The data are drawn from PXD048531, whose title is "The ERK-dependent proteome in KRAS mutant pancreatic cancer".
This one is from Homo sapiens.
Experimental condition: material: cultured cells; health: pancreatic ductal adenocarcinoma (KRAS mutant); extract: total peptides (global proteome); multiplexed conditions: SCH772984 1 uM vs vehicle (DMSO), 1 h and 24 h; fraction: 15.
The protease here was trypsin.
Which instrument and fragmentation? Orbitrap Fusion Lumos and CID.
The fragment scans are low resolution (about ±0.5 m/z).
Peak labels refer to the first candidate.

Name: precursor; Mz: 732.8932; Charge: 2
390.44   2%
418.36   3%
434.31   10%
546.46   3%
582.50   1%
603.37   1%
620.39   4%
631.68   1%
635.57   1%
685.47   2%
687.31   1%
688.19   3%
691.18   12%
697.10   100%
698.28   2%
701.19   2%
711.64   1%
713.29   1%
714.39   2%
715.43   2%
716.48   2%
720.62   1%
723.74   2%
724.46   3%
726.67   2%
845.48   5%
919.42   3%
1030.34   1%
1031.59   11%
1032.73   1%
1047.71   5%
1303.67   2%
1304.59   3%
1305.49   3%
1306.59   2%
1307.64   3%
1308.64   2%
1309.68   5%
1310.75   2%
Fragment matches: y3+ +C[Carbamidomethyl]VR = 434.31, y5+ +AD = 620.39, y8+ +GLE = 919.42, b1+ +[TMTpro]-L = 418.36, b2+ +Q = 546.46, b4+ +GL = 716.48, b7+ +EAD = 1031.59, b7+ 13C = 1032.73
Candidate: [TMTpro]-LQGLEADC[Carbamidomethyl]VR [confident, 99%]
PTMs: a TMTpro tag on the N-terminus and carbamidomethylation on C8
Formula: C55[13C]7H106N16[15N]2O20S
Backbone bonds with an ion: 5 of 9
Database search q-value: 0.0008
Source protein: Pre-B-cell leukemia transcription factor-interacting protein 1 (PBXIP1, Q96AQ6)